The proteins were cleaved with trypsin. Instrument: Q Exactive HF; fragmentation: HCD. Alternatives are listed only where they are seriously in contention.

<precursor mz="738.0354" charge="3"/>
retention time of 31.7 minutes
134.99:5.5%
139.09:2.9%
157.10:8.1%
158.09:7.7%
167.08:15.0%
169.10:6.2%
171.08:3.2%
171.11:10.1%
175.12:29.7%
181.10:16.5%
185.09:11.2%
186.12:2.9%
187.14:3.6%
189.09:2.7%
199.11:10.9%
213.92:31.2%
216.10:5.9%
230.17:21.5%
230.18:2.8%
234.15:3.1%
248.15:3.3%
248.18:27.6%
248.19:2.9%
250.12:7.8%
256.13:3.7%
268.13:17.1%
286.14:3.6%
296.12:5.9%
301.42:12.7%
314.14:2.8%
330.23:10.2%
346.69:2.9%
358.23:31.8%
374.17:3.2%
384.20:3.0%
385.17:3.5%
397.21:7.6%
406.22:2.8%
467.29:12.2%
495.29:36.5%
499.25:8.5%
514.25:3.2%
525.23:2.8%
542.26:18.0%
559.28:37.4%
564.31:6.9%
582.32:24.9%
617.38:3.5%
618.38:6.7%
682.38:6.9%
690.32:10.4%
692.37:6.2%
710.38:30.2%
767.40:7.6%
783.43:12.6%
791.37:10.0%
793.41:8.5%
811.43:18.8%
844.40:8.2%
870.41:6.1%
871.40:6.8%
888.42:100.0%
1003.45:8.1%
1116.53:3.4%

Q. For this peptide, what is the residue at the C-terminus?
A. R (arginine).

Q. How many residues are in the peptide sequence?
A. Peptide length = 18 residues.

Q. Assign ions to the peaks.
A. y1+ at 175.12, y5+ at 559.28, y6+ at 690.32, y7+ at 791.37, y8+ at 888.42, y9+ at 1003.45, y10+ at 1116.53, b1+ at 358.23, b2+ at 495.29, b2++ at 248.15, b3+ at 582.32, b4+ at 710.38, b5+ at 811.43, b5++ at 406.22, y1-NH3+ at 158.09, y3-NH3+ at 374.17, y5-NH3+ at 542.26, y8-H2O+ at 870.41, y8-NH3+ at 871.40, b3-H2O+ at 564.31, b4-H2O+ at 692.37, b4-H2O++ at 346.69, b5-H2O+ at 793.41, b5-H2O++ at 397.21, a1+ at 330.23, a2+ at 467.29, a4+ at 682.38, a5+ at 783.43, int(PS-CO) at 157.10, int(PS-H2O) at 167.08, int(PA) at 169.10, int(ST-H2O) at 171.08, int(TP-CO) at 171.11, int(TP-H2O) at 181.10, int(PS) at 185.09, int(ST) at 189.09, int(TP) at 199.11, int(SQ) at 216.10, int(PAS) at 256.13, int(TPS-H2O) at 268.13, int(TPS) at 286.14, int(N(deam)PT-H2O) at 296.12, int(N(deam)PT) at 314.14, int(PASE) at 385.17, int(PSTLN(deam)) at 514.25, tag ion at 230.17

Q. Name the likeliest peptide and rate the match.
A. (tmt)-QHSQTPSTLN(deam)PTMPASER
Posterior probability: 99%

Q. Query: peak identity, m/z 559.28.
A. The ion at m/z 559.28 is y5+, corresponding to the last 5 residues (PASER), charge 1+.

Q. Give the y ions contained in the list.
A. y1, y5, y6, y7, y8, y9 and y10.

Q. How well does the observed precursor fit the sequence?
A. Error +2.3 ppm vs. calculated m/z 738.0337.

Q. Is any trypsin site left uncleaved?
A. Zero.